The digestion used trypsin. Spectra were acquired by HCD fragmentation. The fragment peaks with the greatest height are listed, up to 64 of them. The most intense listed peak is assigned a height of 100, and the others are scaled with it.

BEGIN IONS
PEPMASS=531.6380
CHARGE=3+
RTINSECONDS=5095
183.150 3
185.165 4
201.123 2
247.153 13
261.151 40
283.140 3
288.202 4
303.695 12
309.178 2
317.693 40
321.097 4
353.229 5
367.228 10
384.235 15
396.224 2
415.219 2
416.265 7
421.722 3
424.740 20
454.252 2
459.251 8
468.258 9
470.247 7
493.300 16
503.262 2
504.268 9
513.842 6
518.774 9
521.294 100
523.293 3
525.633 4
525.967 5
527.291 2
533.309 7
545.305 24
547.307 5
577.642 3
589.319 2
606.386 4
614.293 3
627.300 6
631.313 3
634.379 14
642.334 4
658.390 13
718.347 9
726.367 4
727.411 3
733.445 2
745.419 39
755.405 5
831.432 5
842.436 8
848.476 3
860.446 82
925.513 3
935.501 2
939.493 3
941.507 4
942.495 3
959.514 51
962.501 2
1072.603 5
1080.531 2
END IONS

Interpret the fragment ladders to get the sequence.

The neutral mass calculated from the precursor m/z 531.6380 and charge 3+ is 1591.892 Da.

The y series is read from the C-terminus and starts from water plus a proton (19.018):
y2 288.202: +269.184 = a gap (could be L/I + R, in either order)
y3 416.265: +128.063 = Q
y4 545.305: +129.040 = tentatively E
y5 658.390: +113.085 = L/I
y6 745.419: +87.029 = S
y7 860.446: +115.027 = D
y8 959.514: +99.068 = V
y9 1072.603: +113.089 = L/I
Interval from the last y ion to the full peptide (MH+): 520.30 = an unread stretch

b ions read from the N-terminal end; the starting point is a proton (1.007):
b ion 384.235: +383.228 = an unread stretch
b ion 521.294: +137.059 = H
b ion 634.379: +113.085 = L/I
b ion 733.445: +99.066 = V
b ion 848.476: +115.031 = D
b ion 935.501: +87.025 = S

Combined: <gap 383.228>HLVDSL<gap 129.040>Q<gap 269.184>. These steps give only the mass of each gap. Mass does not tell L from I, so L stands for either.

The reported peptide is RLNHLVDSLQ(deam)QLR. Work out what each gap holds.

383.228 Da is RLN, whose residues add up to 383.228.
129.040 Da is Q(deam), whose residues add up to 129.043.
269.184 Da is LR, whose residues add up to 269.185.
Its calculated mass is 1591.879 Da, and the precursor gives 1591.892.

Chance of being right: 98%
Matched peaks:
* 288.20 = y(2)
* 416.27 = y(3)
* 545.31 = y(4)
* 658.39 = y(5)
* 745.42 = y(6)
* 860.45 = y(7)
* 959.51 = y(8)
* 1072.60 = y(9)
* 384.24 = b(3)
* 521.29 = b(4)
* 261.15 = b(4)(2+)
* 634.38 = b(5)
* 317.69 = b(5)(2+)
* 733.45 = b(6)
* 367.23 = b(6)(2+)
* 848.48 = b(7)
* 424.74 = b(7)(2+)
* 935.50 = b(8)
* 468.26 = b(8)(2+)
* 589.32 = b(10)(2+)
* 527.29 = y(4)-H2O
* 727.41 = y(6)-H2O
* 842.44 = y(7)-H2O
* 421.72 = y(7)-H2O(2+)
* 941.51 = y(8)-H2O
* 942.50 = y(8)-NH3
* 504.27 = b(4)-NH3
* 309.18 = b(5)-NH3(2+)
* 459.25 = b(8)-H2O(2+)
* 493.30 = a(4)
* 606.39 = a(5)
* 525.63 = precursor-H2O(3+)
* 201.12 = int. SL
* 415.22 = int. LVDS
* 525.97 = precursor-H2O(3+)+i